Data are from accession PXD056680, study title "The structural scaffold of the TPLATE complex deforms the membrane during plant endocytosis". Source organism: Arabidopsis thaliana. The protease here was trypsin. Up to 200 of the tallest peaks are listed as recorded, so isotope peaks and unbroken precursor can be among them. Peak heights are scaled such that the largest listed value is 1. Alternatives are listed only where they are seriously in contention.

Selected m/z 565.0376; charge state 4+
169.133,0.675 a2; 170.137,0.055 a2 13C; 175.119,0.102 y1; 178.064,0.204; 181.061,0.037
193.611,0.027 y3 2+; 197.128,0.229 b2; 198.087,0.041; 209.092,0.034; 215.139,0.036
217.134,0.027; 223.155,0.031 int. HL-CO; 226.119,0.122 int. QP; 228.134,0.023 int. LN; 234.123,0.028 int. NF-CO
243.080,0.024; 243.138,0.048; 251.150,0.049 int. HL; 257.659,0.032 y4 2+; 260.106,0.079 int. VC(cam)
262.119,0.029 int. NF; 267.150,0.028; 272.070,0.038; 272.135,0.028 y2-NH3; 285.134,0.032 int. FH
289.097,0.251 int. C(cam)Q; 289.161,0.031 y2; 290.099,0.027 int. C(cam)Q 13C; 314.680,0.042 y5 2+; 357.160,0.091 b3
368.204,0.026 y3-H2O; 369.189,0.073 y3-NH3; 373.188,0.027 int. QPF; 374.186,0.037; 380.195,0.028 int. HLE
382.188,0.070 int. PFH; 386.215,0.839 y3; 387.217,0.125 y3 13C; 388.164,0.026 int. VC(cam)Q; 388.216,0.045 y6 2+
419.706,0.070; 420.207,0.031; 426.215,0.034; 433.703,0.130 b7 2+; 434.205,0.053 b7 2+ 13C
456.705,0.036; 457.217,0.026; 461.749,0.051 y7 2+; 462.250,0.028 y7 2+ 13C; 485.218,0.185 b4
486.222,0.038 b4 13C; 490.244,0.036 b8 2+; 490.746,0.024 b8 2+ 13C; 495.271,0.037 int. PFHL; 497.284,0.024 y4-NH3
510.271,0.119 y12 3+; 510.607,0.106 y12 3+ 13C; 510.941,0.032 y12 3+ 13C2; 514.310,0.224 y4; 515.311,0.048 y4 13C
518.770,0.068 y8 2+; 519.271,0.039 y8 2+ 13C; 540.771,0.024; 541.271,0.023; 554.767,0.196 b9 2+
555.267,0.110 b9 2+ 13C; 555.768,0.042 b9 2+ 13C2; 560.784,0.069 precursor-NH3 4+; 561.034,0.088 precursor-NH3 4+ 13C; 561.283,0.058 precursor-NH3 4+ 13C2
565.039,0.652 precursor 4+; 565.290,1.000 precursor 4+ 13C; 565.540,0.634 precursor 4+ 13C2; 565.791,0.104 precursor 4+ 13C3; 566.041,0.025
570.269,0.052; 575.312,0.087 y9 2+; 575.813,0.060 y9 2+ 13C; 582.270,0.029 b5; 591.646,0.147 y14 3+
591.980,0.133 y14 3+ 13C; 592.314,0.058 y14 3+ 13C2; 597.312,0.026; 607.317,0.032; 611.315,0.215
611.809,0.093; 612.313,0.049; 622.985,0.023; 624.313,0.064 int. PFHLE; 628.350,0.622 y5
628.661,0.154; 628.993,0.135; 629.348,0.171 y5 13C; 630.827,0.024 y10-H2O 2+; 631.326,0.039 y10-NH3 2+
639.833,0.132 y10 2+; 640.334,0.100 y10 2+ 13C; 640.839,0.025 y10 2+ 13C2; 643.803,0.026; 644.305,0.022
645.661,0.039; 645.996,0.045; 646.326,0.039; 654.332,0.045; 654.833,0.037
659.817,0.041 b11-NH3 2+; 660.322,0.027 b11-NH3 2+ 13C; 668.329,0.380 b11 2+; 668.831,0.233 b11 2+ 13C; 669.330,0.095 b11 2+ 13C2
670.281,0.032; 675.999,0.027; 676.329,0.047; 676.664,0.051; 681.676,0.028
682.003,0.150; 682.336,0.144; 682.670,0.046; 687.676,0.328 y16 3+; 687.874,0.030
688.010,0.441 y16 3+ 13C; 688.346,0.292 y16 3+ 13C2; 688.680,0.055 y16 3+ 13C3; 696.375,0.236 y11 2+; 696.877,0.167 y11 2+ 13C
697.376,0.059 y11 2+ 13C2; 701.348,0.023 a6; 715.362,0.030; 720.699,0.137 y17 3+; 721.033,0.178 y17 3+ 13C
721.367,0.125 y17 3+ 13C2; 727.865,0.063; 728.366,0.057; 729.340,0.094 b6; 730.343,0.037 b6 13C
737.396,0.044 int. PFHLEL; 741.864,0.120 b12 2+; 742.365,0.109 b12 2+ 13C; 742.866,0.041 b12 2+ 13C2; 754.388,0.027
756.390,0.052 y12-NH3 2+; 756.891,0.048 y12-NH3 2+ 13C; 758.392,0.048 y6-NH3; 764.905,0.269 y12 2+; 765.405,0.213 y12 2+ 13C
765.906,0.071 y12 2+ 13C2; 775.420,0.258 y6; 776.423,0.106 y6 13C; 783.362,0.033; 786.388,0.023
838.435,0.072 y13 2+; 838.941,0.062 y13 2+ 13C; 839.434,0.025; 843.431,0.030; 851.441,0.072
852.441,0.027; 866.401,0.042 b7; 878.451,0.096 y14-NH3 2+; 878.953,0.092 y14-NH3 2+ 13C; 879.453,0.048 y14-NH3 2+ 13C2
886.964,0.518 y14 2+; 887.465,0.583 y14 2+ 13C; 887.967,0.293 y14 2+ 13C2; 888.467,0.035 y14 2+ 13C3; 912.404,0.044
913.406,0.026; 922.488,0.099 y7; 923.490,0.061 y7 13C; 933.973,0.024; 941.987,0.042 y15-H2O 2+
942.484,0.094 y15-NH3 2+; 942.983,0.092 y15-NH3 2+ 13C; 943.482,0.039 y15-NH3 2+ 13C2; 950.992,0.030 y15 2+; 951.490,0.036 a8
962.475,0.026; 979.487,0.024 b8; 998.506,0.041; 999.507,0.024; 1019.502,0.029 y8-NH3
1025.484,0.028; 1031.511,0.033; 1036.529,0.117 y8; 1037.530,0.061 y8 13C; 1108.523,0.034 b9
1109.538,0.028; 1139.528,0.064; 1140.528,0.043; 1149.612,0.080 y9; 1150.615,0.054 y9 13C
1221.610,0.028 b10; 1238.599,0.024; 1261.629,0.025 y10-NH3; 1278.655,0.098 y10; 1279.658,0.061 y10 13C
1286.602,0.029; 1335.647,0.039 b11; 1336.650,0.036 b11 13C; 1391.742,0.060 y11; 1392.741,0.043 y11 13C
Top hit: PVC(cam)QPFHLELNFFNKPNR [0.99]
Modifications: carbamidomethylation on C3; Formula: C104H153N29O26S; Theoretical neutral mass: 2256.1262 Da; Error: -2.2 ppm; Explained intensity: 84%; Neutral mass: 2256.121 Da; Peptide ends: one end was not made by the enzyme; Order not shown by the fragments: none